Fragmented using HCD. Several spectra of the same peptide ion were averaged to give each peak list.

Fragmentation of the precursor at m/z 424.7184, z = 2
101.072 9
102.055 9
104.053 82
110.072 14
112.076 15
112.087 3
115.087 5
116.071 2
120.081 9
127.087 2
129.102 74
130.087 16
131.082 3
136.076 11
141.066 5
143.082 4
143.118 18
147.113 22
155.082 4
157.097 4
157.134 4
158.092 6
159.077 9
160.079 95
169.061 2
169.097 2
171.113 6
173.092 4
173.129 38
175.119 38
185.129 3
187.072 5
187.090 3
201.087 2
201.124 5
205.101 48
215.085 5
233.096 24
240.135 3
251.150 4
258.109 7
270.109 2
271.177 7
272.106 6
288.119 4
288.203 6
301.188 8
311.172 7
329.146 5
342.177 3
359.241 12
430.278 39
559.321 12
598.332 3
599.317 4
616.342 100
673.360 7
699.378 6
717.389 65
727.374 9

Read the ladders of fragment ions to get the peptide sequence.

For precursor m/z 424.7184 and charge 2+: neutral mass 847.422 Da.

The y series is read from the C-terminus and starts from water plus a proton (19.018):
y1 175.119: +156.101 = R
y2 288.203: +113.084 = L/I
y3 359.241: +71.038 = A
y4 430.278: +71.037 = A
y5 559.321: +129.043 = E
y6 616.342: +57.021 = G
y7 717.389: +101.047 = T
Gap from the last y ion to MH+: 131.04 = M

The matched peptide is MTGEAALR, calculated mass 847.422 Da. The steps do not tell L from I, so the letters chosen there are not shown by the ladders.

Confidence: 99%
Identified fragments: [(102.06, "imm E"), (104.05, "imm M"), (112.09, "imm R-NH3"), (115.09, "AA-CO internal"), (131.08, "TG-CO internal"), (141.07, "TG-H2O internal"), (143.08, "AA internal"), (157.13, "AL-CO internal"), (158.09, "y(1)-NH3"), (159.08, "TG internal"), (169.06, "GE-H2O internal"), (173.09, "EA-CO internal"), (175.12, "y(1)"), (185.13, "AL internal"), (187.07, "GE internal"), (201.09, "EA internal"), (205.10, "a(2)"), (215.09, "b(2)-H2O"), (233.10, "b(2)"), (258.11, "GEA internal"), (270.11, "TGE-H2O internal"), (271.18, "y(2)-NH3"), (272.11, "b(3)-H2O"), (288.12, "TGE internal"), (288.20, "y(2)"), (329.15, "GEAA internal"), (359.24, "y(3)"), (430.28, "y(4)"), (559.32, "y(5)"), (598.33, "y(6)-H2O"), (599.32, "y(6)-NH3"), (616.34, "y(6)"), (699.38, "y(7)-H2O"), (717.39, "y(7)")]